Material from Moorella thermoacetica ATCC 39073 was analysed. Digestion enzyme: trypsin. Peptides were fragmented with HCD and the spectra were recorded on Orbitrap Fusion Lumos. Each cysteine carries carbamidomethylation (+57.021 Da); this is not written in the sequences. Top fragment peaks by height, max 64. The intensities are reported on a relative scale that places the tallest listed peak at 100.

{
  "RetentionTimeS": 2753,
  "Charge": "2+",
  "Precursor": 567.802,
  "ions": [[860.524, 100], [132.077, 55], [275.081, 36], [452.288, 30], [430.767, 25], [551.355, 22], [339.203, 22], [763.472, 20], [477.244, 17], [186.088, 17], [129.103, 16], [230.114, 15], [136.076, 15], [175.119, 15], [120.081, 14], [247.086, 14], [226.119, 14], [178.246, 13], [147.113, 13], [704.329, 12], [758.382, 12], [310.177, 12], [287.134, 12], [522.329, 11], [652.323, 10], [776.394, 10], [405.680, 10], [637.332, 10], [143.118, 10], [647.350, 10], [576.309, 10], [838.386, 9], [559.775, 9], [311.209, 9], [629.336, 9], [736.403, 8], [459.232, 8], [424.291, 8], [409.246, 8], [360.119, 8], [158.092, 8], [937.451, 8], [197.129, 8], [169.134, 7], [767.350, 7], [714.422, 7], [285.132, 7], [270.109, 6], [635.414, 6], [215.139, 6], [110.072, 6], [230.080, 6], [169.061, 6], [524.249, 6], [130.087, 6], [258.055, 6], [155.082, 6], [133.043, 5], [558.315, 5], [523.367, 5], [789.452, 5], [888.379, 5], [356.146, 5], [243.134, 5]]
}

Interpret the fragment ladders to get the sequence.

Taking the precursor at m/z 567.802 with its charge of 2+, we get a neutral mass of 1133.589 Da.

Stepping through the y ions from the C-terminus, beginning from water plus a proton (19.018):
y1 147.113: +128.095 = K
y2 310.177: +163.064 = Y
y3 409.246: +99.069 = V
y4 522.329: +113.083 = L/I
y5 635.414: +113.085 = L/I
y ion 763.472: +128.058 = tentatively Q, or A + G, order unknown
y ion 860.524: +97.052 = P
From the last y ion up to MH+: 274.07 = tentatively C(+57.02) + N, order unknown

From these steps alone: <gap 274.07>P<gap 128.058>LLVYK. Read L as L or I.

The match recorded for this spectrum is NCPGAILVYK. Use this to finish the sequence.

NC[+57.0215] weighs 274.074, for the gap of 274.07.
GA weighs 128.059, for the gap of 128.058.
Calculated mass 1133.590 Da; observed 1133.589 Da.

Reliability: 99%
Annotation:
- 147.113: y1
- 310.177: y2
- 409.246: y3
- 522.329: y4
- 635.414: y5
- 763.472: y7
- 860.524: y8
- 430.767: y8 2+
- 275.081: b2
- 129.103: y1-H2O
- 130.087: y1-NH3
- 258.055: b2-NH3
- 247.086: a2
- 226.119: internal PGA
- 339.203: internal PGAI
- 452.288: internal PGAIL
- 551.355: internal PGAILV
- 133.043: Imm-C(cam)
- 136.076: Imm-Y